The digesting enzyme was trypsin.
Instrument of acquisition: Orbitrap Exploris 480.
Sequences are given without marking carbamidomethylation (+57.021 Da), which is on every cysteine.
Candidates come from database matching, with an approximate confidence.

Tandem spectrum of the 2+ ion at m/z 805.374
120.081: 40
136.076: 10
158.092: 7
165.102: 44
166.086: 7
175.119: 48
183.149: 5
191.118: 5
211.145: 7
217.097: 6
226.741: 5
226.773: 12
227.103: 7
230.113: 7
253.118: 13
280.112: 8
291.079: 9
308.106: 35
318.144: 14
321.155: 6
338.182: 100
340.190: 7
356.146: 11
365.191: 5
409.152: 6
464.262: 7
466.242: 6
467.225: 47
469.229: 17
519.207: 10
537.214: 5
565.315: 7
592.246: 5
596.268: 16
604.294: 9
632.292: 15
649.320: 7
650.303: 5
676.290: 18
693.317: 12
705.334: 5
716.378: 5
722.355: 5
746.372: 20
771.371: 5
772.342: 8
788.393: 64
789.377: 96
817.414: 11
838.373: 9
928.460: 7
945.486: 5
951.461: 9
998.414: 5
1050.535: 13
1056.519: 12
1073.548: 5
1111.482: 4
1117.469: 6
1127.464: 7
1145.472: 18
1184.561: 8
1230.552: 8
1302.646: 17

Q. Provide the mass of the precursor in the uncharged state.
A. Evaluating 2 × (m/z − 1.00728) gives 1608.733 Da.

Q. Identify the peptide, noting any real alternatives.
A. FCTQQQTGGHLVSF (99%)

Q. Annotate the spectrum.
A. 120.081 immonium F, 308.106 b2, 1145.472 b10, 1302.646 y12, 253.118 y2, 1056.519 y10-NH3, 817.414 y8, 519.207 b4-H2O, 280.112 a2, 1184.561 y11-NH3, 928.460 y9-NH3, 1127.464 b10-H2O, 166.086 y1, 409.152 b3, 537.214 b4, 1073.548 y10, 365.191 int(GGHL), 716.378 y7, 945.486 y9

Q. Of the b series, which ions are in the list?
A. b2, b3, b4 and b10.

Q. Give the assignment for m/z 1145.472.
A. m/z 1145.472 corresponds to b10, i.e. the first 10 residues (FCTQQQTGGH), charge 1+.

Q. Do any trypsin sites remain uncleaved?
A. There are none.